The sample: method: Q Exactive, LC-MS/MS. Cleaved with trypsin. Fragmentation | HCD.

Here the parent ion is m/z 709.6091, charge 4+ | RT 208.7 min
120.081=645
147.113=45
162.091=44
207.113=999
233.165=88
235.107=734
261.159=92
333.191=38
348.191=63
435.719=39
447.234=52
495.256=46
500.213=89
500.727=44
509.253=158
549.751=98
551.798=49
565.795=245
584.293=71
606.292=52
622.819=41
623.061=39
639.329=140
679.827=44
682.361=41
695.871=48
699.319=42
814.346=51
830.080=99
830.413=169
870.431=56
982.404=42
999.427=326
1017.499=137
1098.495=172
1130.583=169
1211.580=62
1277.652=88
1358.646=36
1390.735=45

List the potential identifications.
SFIPVERAESTFLFLVGQDDHNWK, 95%

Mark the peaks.
F immonium = 120.08 | y1 = 147.11 | a2 = 207.11 | internal FI-CO = 233.17 | b2 = 235.11 | internal FI = 261.16 | y2 = 333.19 | b3 = 348.19 | y3 = 447.23 | y8^2 = 500.21 | y9^2 = 549.75 | y4 = 584.29 | y10^2 = 606.29 | y11^2 = 679.83 | y5 = 699.32 | y6 = 814.35 | y21^3 = 830.08 | y21^3+i = 830.41 | y8-NH3 = 982.40 | y8 = 999.43 | y9 = 1098.50 | y10 = 1211.58 | y11 = 1358.65